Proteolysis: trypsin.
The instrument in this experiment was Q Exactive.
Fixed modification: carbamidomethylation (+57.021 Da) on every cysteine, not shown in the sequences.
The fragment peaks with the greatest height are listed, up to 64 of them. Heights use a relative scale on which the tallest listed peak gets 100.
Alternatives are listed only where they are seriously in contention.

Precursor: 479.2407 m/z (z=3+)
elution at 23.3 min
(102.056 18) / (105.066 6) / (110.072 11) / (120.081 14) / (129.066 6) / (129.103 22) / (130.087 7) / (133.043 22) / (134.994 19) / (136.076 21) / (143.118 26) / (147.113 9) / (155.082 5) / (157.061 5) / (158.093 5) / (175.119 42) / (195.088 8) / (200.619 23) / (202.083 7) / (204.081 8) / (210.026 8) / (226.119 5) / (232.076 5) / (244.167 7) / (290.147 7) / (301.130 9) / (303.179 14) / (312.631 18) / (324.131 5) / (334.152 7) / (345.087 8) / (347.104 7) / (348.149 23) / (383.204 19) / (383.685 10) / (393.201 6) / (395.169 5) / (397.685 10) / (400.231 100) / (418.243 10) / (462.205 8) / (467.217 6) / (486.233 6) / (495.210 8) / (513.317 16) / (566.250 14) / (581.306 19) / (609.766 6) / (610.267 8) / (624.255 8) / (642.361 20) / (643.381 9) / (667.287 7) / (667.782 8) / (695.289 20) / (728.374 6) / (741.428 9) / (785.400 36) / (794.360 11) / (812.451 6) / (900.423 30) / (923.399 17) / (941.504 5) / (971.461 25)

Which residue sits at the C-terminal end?
R, arginine.

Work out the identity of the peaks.
- y1 +R, 175.119
- y3 +GA, 303.179
- y4 +P, 400.231
- y4 2+, 200.619
- y5 +I, 513.317
- y6 +E, 642.361
- y7 +V, 741.428
- y9 +EA, 941.504
- b2 +YH, 301.130
- b4 +GH, 495.210
- b5 +E, 624.255
- b5 2+, 312.631
- b6 +A, 695.289
- b6 2+, 348.149
- b7 +V, 794.360
- b7 2+, 397.685
- b8 +E, 923.399
- b8 2+, 462.205
- y1-NH3, 158.093
- y4-NH3, 383.204
- a4, 467.217
- internal GA, 129.066
- internal PG, 155.082
- internal HG, 195.088
- internal PGA, 226.119
- internal GHE, 324.131
- internal GHEA, 395.169
- Imm-E, 102.056
- Imm-H, 110.072
- Imm-Y, 136.076

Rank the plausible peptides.
YHGHEAVEIPGAR (very strong, 99%)

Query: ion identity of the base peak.
The peak at m/z 400.231 is the ion y4, which here means the last 4 residues (PGAR), charge 1+.

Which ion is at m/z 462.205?
The ion b8 2+ accounts for m/z 462.205: the first 8 residues (YHGHEAVE), charge 2+.